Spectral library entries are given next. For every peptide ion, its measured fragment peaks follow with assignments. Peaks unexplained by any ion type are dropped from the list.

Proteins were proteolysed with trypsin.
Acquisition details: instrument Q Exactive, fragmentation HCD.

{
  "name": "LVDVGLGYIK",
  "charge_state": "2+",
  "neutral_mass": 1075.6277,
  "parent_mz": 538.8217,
  "ions": {"84.082": [7, "imm K-NH3"], "86.097": [100, "imm L/I"], "129.102": [27, "y1-H2O"], "130.086": [5, "y1-NH3"], "136.076": [9, "imm Y"], "147.113": [7, "y1"], "157.097": [7, "int. VG"], "185.165": [47, "a2"], "213.160": [14, "b2"], "228.134": [5, "int. GLG"], "328.187": [10, "b3"], "480.281": [4, "y4"], "650.387": [13, "y6"], "749.456": [5, "y7"], "864.482": [28, "y8"], "963.550": [4, "y9"]}
}
Assignment confidence: 0.99

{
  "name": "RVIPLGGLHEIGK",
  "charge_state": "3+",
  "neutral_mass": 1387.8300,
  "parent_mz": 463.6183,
  "ions": {"102.055": [7, "imm E"], "110.072": [15, "imm H"], "112.087": [6, "imm R-NH3"], "120.081": [100, "b2-NH3++"], "129.102": [23, "y1-H2O"], "130.086": [9, "y1-NH3"], "147.113": [8, "y1"], "233.661": [8, "b4++"], "292.164": [8, "y5++"], "340.196": [8, "y6-NH3++"], "369.261": [36, "b3"], "536.816": [6, "b10++"], "537.321": [7, "b10++ isotope"], "583.316": [8, "y5"], "693.437": [7, "b7"], "806.520": [6, "b8"], "810.442": [12, "y8"]}
}
Assignment confidence: 0.99

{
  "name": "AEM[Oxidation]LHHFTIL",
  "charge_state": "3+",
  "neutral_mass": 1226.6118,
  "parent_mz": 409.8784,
  "ions": {"86.097": [100, "imm L/I"], "102.055": [5, "imm E"], "110.071": [6, "imm H"], "120.081": [27, "imm F"], "132.102": [22, "y1"], "173.092": [5, "a2"], "201.086": [5, "b2"], "348.122": [2, "b3"], "368.169": [4, "b6++"], "441.701": [3, "b7++"], "461.208": [2, "b4"], "483.219": [13, "b8-H2O++"], "735.323": [4, "b6"], "965.427": [3, "b8-H2O"]}
}
Assignment confidence: 0.99